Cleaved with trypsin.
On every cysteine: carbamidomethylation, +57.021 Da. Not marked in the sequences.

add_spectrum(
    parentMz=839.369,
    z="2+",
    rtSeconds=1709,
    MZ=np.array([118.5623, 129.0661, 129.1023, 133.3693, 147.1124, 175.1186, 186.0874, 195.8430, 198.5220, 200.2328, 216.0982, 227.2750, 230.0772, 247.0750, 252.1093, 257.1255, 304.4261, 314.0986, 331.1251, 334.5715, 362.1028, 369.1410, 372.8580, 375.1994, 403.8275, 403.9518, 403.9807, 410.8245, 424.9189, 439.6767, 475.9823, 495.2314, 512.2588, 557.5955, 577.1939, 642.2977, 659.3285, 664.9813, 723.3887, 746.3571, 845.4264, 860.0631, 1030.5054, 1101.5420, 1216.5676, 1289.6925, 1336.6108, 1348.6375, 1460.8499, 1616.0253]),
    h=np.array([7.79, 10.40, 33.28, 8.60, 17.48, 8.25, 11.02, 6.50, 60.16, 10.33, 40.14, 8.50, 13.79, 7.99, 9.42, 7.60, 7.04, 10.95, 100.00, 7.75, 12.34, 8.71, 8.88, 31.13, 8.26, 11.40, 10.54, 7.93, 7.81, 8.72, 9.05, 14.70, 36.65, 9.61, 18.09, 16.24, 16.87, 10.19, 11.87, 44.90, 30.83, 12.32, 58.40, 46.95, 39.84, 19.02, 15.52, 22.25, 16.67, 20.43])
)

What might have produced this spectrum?
TNDMDAGQVSFHNNK
Estimated confidence: high

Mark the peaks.
b3 331.1251
y9 1030.5054
y10 1101.5420
y6 746.3571
b2 216.0982
y11 1216.5676
y4 512.2588
y1-H2O 129.1023
y3 375.1994
y7 845.4264
b5 577.1939
y1 147.1124
y5 659.3285
y5-NH3 642.2977
y4-NH3 495.2314
int(ND) 230.0772
int(DMD) 362.1028
int(GQ) 186.0874
b3-NH3 314.0986
int(AG) 129.0661
int(HN) 252.1093
int(DM) 247.0750
int(AGQ) 257.1255

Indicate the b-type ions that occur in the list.
b2, b3 and b5.

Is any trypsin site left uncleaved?
There are none.